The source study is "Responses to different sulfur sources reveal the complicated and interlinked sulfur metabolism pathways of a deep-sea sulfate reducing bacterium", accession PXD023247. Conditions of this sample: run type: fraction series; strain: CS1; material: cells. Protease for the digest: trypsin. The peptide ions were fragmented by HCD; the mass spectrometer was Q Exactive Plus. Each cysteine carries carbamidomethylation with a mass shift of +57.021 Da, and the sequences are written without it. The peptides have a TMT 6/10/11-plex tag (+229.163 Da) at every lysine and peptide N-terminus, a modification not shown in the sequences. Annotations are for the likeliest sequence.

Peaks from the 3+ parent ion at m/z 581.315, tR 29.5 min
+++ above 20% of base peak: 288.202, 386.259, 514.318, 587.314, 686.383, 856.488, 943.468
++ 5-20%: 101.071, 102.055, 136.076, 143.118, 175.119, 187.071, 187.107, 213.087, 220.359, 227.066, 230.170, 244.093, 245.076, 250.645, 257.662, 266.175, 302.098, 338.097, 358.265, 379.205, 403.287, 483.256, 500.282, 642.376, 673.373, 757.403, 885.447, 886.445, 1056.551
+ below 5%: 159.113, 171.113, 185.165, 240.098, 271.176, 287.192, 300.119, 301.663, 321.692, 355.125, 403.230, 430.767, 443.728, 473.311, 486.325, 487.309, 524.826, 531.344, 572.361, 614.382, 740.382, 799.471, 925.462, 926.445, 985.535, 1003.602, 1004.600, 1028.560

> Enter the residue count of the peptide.
Peptide length = 14 residues.

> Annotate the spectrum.
immonium Q 101.071; immonium E 102.055; int GL-CO 143.118; int VS-CO 159.113; int GL 171.113; y(1) 175.119; int EG 187.071; int VS 187.107; int PD 213.087; int DE-H2O 227.066; tag ion 230.170; int QD 244.093; int DE 245.076; y(4)++ 250.645; y(2)-NH3 271.176; b(1) 287.192; y(2) 288.202; int SPD 300.119; int DEG 302.098; a(2) 358.265; b(2) 386.259; y(3) 403.230; y(4)-NH3 483.256; a(3) 486.325; y(4) 500.282; b(3) 514.318; y(5) 587.314; a(4) 614.382; b(4) 642.376; y(6) 686.383; b(5)-NH3 740.382; b(5) 757.403; y(7) 799.471; y(8) 856.488; b(6) 886.445; b(7)-H2O 925.462; b(7)-NH3 926.445; b(7) 943.468; y(9) 985.535; a(8) 1028.560; b(8) 1056.551

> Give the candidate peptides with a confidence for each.
1) GVQQDEGLVSPDIR (confidence 99%)

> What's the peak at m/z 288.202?
m/z 288.202 represents y(2), namely the last 2 residues (IR), charge 1+.